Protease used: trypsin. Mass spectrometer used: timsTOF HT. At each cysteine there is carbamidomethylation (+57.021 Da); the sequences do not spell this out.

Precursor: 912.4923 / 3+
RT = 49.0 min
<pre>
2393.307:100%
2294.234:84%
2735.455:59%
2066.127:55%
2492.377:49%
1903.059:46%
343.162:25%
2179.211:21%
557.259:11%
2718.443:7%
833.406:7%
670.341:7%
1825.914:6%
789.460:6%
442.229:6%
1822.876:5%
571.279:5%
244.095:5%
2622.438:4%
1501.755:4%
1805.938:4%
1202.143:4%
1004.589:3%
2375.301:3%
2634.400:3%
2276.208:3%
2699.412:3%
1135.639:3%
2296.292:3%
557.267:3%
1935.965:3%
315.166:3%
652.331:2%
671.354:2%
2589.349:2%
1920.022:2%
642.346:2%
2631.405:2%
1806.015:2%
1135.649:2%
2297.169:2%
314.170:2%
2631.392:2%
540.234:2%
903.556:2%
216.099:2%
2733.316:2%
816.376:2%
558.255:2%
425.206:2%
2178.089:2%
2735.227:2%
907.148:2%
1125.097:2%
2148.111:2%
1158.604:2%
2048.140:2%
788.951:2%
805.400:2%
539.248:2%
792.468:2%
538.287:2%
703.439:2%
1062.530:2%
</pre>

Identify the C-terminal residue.
That is lysine (K).

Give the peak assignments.
703.439 = y6; 903.556 = y8; 1004.589 = y9; 1135.639 = y10; 788.951 = y14(2+); 1806.015 = y16; 1903.059 = y17; 2066.127 = y18; 2179.211 = y19; 2294.234 = y20; 2393.307 = y21; 2492.377 = y22; 244.095 = b2; 343.162 = b3; 442.229 = b4; 557.259 = b5; 670.341 = b6; 833.406 = b7; 1501.755 = b13; 2589.349 = b23; 2048.140 = y18-18; 2276.208 = y20-18; 2375.301 = y21-18; 425.206 = b4-17; 539.248 = b5-18; 540.234 = b5-17; 652.331 = b6-18; 816.376 = b7-17; 216.099 = a2; 315.166 = a3; 642.346 = a6; 2735.455 = precursor; 314.170 = VVD internal

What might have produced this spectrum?
NEVVDIYPTQVKDVMTISSKEVLK [0.99]

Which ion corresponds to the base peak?
For m/z 2393.307, the assignment is y21: the last 21 residues (VDIYPTQVKDVMTISSKEVLK), charge 1+.

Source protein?
T9SS C-terminal target domain-containing protein (D1632_17690, A0A3M7L7F5), residues 200 to 223.

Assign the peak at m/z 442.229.
m/z 442.229: b4, the first 4 residues (NEVV), charge 1+.

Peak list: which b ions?
b2, b3, b4, b5, b6, b7, b13 and b23.